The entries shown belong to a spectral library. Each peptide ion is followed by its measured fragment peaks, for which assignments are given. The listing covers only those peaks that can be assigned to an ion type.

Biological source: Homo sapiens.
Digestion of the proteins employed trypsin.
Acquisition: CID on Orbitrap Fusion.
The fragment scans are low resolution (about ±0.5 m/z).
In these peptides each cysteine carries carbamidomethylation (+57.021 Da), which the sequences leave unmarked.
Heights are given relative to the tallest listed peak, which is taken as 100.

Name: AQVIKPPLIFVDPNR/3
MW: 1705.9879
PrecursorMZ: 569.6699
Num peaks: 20
183.1 18 b2-NH3
200.1 26 b2
299.2 15 b3
367.8 12 b7 2+
386.2 55 y3
415.3 30 b8-H2O 2+
501.3 60 y4
584.6 100 y10 2+
600.4 51 y5
705.3 14 y12 2+
747.4 86 y6
754.8 54 y13 2+
847.6 52 b8
848.6 34 b8 13C
860.5 31 y7
960.6 36 b9
961.7 26 b9 13C
1070.7 12 y9
1167.7 27 y10
1168.7 22 y10 13C
How sure: firm

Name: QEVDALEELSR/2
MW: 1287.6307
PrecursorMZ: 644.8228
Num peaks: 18
240.1 7 b2-H2O
258.1 10 b2
454.3 8 b4-H2O
455.1 14 b4-NH3
525.4 8 b5-H2O
526.3 13 b5-NH3
580.9 6 y10 2+
633.3 26 y5
634.4 9 y5 13C
636.1 100 precursor-H2O 2+
639.2 7 b6-NH3
746.5 36 y6
768.4 7 b7-NH3
785.2 9 b7
817.5 12 y7
932.6 21 y8
933.6 14 y8 13C
1031.5 22 y9
How sure: firm

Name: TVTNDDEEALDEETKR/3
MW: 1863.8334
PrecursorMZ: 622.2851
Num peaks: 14
173.1 15 a2
201.1 7 b2
555.9 2 y14 3+
588.8 3 y15 3+
610.8 5 y10 2+
616.7 19 precursor-H2O 3+
668.1 4 y11 2+
725.8 9 y12 2+
777.3 2 y6
782.6 12 y13 2+
833.2 100 y14 2+
890.6 2 y7
961.6 2 y8
962.6 1 y8 13C
How sure: firm

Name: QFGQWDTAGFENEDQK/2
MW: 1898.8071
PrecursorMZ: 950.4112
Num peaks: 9
720.3 8 y12 2+
762.5 15 y6 or b6
784.8 11 y13 2+
804.1 100 y14-H2O 2+
934.6 6 b8
941.8 31 precursor-H2O 2+
966.5 11 y8
1037.8 10 y9
1253.4 10 y11
How sure: good